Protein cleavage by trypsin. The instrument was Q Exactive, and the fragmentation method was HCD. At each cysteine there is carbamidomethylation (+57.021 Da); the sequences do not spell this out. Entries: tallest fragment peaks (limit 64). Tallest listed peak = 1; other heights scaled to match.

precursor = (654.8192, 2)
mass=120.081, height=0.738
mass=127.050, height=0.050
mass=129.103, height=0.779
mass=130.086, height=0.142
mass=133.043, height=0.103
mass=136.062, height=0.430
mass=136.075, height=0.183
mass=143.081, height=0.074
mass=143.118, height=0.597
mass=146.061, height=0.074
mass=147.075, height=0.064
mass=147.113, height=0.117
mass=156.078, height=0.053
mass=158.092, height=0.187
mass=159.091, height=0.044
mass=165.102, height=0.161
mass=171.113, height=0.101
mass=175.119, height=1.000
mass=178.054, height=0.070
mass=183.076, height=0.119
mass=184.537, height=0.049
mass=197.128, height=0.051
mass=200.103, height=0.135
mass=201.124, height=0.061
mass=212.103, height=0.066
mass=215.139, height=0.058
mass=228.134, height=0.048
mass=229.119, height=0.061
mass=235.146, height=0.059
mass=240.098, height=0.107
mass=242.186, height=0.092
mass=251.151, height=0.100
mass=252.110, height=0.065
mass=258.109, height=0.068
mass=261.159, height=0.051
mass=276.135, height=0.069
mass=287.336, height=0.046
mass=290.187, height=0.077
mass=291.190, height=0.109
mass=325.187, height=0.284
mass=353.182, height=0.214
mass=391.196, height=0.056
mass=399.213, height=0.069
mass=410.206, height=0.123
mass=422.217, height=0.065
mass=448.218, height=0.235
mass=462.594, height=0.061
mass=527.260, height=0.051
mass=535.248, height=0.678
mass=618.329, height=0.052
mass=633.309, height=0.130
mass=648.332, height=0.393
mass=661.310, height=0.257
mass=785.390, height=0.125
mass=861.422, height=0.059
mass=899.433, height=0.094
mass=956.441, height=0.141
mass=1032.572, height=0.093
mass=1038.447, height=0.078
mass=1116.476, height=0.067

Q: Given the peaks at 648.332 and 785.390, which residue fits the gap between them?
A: The step is 137.058; histidine (H) has residue mass 137.059 and matches it.

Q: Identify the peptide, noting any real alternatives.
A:
1. [Gln->pyro-Glu]-QAGLGNHLSGSER - secure, 99%

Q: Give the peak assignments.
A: int(GL-28) = 143.12, y(1)-17 = 158.09, int(GL) = 171.11, y(1) = 175.12, b(2) = 183.08, int(LS) = 201.12, a(3) = 212.10, int(GLG) = 228.13, b(3) = 240.10, int(HL) = 251.15, int(NH) = 252.11, a(4) = 325.19, b(4) = 353.18, y(3) = 391.20, b(5) = 410.21, int(LGNH) = 422.22, y(4) = 448.22, y(5) = 535.25, a(7) = 633.31, y(6) = 648.33, b(7) = 661.31, y(7) = 785.39, b(9) = 861.42, y(8) = 899.43